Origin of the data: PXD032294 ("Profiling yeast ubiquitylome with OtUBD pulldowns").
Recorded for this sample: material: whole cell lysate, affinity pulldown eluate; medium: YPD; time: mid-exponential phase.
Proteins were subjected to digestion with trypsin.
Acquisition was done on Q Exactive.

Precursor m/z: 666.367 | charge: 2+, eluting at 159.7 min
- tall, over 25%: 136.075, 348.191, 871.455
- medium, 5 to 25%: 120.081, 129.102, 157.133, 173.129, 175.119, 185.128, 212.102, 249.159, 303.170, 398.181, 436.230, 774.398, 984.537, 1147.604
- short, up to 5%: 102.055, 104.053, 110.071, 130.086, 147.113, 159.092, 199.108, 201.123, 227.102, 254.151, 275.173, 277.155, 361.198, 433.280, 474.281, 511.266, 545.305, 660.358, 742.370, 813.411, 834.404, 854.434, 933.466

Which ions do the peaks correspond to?
y(1) 175.119; y(2) 361.198; y(3) 474.281; y(4) 660.358; y(5) 774.398; y(6) 871.455; y(6)++ 436.230; y(7) 984.537; y(8) 1147.604; b(2) 185.128; b(3) 348.191; y(6)-NH3 854.434; a(2) 157.133; int(PN) 212.102; int(LY-CO) 249.159; int(LY) 277.155; int(PNW) 398.181; int(IPNW) 511.266; imm(Y) 136.075; imm(W) 159.092

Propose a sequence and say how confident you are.
ALYIPNWIWR (99%)

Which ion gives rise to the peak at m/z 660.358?
m/z 660.358 is labelled y(4), which refers to the last 4 residues (WIWR), charge 1+.

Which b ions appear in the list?
b2 and b3.

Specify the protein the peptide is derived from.
ER lumen protein-retaining receptor (ERD2, P18414), residues 166 to 175.